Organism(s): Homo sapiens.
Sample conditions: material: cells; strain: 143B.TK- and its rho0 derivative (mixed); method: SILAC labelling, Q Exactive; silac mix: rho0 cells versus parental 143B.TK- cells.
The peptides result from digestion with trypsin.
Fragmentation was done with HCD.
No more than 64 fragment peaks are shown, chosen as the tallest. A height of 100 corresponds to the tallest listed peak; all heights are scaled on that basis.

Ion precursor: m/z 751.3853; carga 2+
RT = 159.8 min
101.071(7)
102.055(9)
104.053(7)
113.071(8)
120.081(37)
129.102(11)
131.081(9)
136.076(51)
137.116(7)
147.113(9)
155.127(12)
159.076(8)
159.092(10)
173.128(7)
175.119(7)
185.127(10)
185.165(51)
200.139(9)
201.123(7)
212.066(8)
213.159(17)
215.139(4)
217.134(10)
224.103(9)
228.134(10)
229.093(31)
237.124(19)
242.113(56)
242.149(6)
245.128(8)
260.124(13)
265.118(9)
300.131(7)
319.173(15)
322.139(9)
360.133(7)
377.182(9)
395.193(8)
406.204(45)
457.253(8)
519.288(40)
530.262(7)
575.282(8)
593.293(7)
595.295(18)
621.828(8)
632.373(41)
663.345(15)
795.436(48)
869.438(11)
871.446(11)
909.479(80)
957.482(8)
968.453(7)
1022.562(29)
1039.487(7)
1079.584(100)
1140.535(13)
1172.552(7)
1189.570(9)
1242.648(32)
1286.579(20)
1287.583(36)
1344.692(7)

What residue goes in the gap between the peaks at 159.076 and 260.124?
Observed difference: 101.048. Matching residue: threonine (T). Residue mass: 101.048.

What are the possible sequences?
ASTYGLNYLLSGSR
ID confidence: confident, 99%

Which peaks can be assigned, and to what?
131.081 a2; 136.076 Imm-Y; 159.076 b2; 173.128 internal LS-CO; 175.119 y1; 200.139 internal LN-CO; 201.123 internal LS; 228.134 internal LN; 237.124 internal TY-CO; 242.113 b3-H2O; 260.124 b3; 265.118 internal TY; 319.173 y3; 322.139 internal TYG; 406.204 y4; 519.288 y5; 575.282 b6-H2O; 593.293 b6; 621.828 y11++; 632.373 y6; 663.345 y12-H2O++; 795.436 y7; 909.479 y8; 1022.562 y9; 1079.584 y10; 1242.648 y11

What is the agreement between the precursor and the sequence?
By calculation the m/z is 751.3859, which means an error of -0.8 ppm.

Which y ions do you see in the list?
y1, y3, y4, y5, y6, y7, y8, y9, y10 and y11.

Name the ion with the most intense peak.
You are looking at y10 at m/z 1079.584, which corresponds to the last 10 residues (GLNYLLSGSR), charge 1+.

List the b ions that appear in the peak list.
b2, b3 and b6.